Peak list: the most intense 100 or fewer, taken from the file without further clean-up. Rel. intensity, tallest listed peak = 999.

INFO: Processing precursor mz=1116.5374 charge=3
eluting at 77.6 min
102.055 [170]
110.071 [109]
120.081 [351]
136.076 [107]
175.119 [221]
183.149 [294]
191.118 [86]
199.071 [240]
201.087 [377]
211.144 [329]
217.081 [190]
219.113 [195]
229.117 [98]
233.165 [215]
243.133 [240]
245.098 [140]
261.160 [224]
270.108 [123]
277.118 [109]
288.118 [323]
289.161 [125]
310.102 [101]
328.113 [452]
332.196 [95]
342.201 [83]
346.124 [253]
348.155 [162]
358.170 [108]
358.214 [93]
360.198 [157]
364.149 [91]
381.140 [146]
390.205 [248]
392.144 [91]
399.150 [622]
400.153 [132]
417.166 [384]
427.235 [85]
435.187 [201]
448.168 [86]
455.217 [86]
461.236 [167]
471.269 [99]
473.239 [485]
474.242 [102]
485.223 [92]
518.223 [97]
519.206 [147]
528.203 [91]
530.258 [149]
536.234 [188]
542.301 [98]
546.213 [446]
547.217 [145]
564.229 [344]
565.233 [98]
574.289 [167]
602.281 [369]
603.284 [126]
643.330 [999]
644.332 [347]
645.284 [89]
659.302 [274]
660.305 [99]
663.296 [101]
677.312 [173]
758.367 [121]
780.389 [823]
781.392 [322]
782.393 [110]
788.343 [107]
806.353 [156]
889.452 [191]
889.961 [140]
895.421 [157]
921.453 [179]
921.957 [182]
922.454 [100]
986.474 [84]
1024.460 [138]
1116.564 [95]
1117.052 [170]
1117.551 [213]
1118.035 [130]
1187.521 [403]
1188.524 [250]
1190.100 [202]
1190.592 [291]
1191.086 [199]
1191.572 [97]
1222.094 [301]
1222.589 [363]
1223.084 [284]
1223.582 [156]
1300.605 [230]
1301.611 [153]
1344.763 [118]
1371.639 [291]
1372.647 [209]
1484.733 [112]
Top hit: ESEAFIEVPLFDEPM(+15.99)LLAIYEDHPWANR (near certain, 99%)
Elemental formula: C154H223N35O47S | Matched intensity: 81% | Cleavages seen: 19 of 27
Marked peaks: 175.119 is y_1 +R, 289.161 is y_2 +N, 360.198 is y_3 +A, 643.330 is y_5 +PW, 780.389 is y_6 +H, 895.421 is y_7 +D, 1024.460 is y_8 +E, 1187.521 is y_9 +Y, 1300.605 is y_10 +I, 1371.639 is y_11 +A, 1484.733 is y_12 +L, 921.453 is y_15^2 +PM(+15.99)L, 1222.094 is y_20^2, 217.081 is b_2 +ES, 346.124 is b_3 +E, 417.166 is b_4 +A, 564.229 is b_5 +F, 677.312 is b_6 +I, 806.353 is b_7 +E, 889.452 is y_15-CH4SO^2, 199.071 is b_2-H2O, 328.113 is b_3-H2O, 399.150 is b_4-H2O, 546.213 is b_5-H2O, 659.302 is b_6-H2O, 788.343 is b_7-H2O, 102.055 is a_1, 536.234 is a_5, 183.149 is internal PL-CO, 191.118 is internal AF-CO, 201.087 is internal EA, 211.144 is internal PL, 219.113 is internal AF, 229.117 is internal EV, 233.165 is internal FI-CO, 243.133 is internal IE, 261.160 is internal FI, 270.108 is internal SEA-H2O, 288.118 is internal SEA, 332.196 is internal AFI, 342.201 is internal IEV, 348.155 is internal EAF, 358.214 is internal PLF, 392.144 is internal FDE, 435.187 is internal SEAF, 461.236 is internal EAFI, 473.239 is internal PLFD, 542.301 is internal PM(+15.99)LLA, 602.281 is internal PLFDE, 110.071 is Imm-H, 120.081 is Imm-F, 136.076 is Imm-Y, 400.153 is b_4-H2O 13C, 474.242 is internal PLFD 13C, 547.217 is b_5-H2O 13C, 565.233 is b_5 13C, 603.284 is internal PLFDE 13C, 644.332 is y_5 13C, 660.305 is b_6-H2O 13C, 781.392 is y_6 13C, 782.393 is y_6 13C2, 889.961 is y_15-CH4SO^2 13C, 921.957 is y_15^2 13C, 922.454 is y_15^2 13C2, 1188.524 is y_9 13C, 1222.589 is y_20^2 13C, 1223.084 is y_20^2 13C2, 1223.582 is y_20^2 13C3, 1301.611 is y_10 13C, 1372.647 is y_11 13C

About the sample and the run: Proteins were subjected to digestion with trypsin. Fragmentation was carried out by HCD, with Q Exactive HF as the instrument.